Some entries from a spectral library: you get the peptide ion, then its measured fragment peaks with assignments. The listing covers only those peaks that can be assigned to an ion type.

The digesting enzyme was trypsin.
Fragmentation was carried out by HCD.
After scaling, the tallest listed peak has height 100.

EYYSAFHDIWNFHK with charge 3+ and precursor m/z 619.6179
<pre>
110.071  13.45 [imm H]
120.080  20.91 [imm F]
129.102  18.74 [y1-H2O]
130.086  8.79 [y1-NH3]
136.075  100.00 [imm Y]
147.112  12.29 [y1]
159.091  16.43 [imm W]
265.119  33.76 [a2]
293.116  9.67 [b2]
545.287  14.06 [y4]
548.773  17.53 [y8++]
692.832  15.89 [y11-NH3++]
701.345  40.16 [y11++]
701.844  52.59 [y11++ iso1]
844.460  14.53 [y6]
959.482  30.76 [y7]
</pre>
Assignment confidence: 99%

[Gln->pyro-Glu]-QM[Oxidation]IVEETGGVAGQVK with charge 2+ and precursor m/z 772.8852
<pre>
129.101  21.41 [y1-H2O]
147.112  12.47 [y1]
259.075  44.93 [b2]
344.163  41.02 [a3]
372.158  100.00 [b3]
431.259  19.46 [y4]
443.234  25.71 [a4]
471.230  54.60 [b4]
502.305  27.51 [y5]
600.272  21.82 [b5]
715.414  34.52 [y8]
816.459  40.94 [y9]
945.510  48.54 [y10]
1074.541  68.27 [y11]
</pre>
Assignment confidence: 99%

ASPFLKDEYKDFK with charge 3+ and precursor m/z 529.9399
<pre>
120.080  28.94 [imm F]
129.101  42.85 [y1-H2O]
131.080  20.89 [a2]
136.075  23.41 [imm Y]
147.111  36.02 [y1]
159.074  32.26 [b2]
228.130  13.52 [a3]
294.182  71.08 [y2]
477.254  100.00 [y11+++]
593.315  38.39 [y9++]
647.818  21.18 [b11++]
666.849  45.66 [y10++]
715.375  80.77 [y11++]
1072.530  20.98 [y8]
</pre>
Assignment confidence: 99%